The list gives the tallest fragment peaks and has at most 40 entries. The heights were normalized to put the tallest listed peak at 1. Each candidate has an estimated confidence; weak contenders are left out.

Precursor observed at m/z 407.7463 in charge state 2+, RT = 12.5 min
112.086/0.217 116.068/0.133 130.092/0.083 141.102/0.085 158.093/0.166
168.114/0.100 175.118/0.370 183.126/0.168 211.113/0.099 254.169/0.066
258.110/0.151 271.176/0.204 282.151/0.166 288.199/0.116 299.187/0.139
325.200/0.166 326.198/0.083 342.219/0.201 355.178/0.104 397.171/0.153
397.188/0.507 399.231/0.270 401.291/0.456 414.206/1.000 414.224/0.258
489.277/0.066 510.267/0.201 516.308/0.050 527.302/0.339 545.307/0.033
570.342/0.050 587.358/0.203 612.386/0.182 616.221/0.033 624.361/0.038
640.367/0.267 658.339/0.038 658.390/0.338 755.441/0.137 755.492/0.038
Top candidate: RAADILR
Posterior probability: 0.98
Molecular formula: C34H63N13O10
Cleavages seen: 6 of 6
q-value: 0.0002
Observed mass: 813.478 Da
Order not shown by the fragments: none
Peak assignments:
112.086/0.217(immonium R-NH3) 116.068/0.133(?) 130.092/0.083(?) 141.102/0.085(?) 158.093/0.166(y1-NH3+)
168.114/0.100(?) 175.118/0.370(y1+) 183.126/0.168(?) 211.113/0.099(b2-NH3+) 254.169/0.066(?)
258.110/0.151(internal-AAD) 271.176/0.204(y2-NH3+) 282.151/0.166(b3-NH3+) 288.199/0.116(y2+) 299.187/0.139(b3+)
325.200/0.166(?) 326.198/0.083(?) 342.219/0.201(?) 355.178/0.104(?) 397.171/0.153(?)
397.188/0.507(b4-NH3+) 399.231/0.270(precursor-NH3++) 401.291/0.456(y3+) 414.206/1.000(b4+) 414.224/0.258(?)
489.277/0.066(?) 510.267/0.201(b5-NH3+) 516.308/0.050(y4+) 527.302/0.339(b5+) 545.307/0.033(?)
570.342/0.050(y5-NH3+) 587.358/0.203(y5+) 612.386/0.182(a6+) 616.221/0.033(?) 624.361/0.038(?)
640.367/0.267(b6+) 658.339/0.038(?) 658.390/0.338(y6+) 755.441/0.137(?) 755.492/0.038(?)

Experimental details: Recorded for this sample: organism: Mycobacterium bovis BCG; medium: Sauton medium; extract: SDS-PAGE gel band, in-gel trypsin digest. Protease used: trypsin. Spectra were acquired on TripleTOF 5600.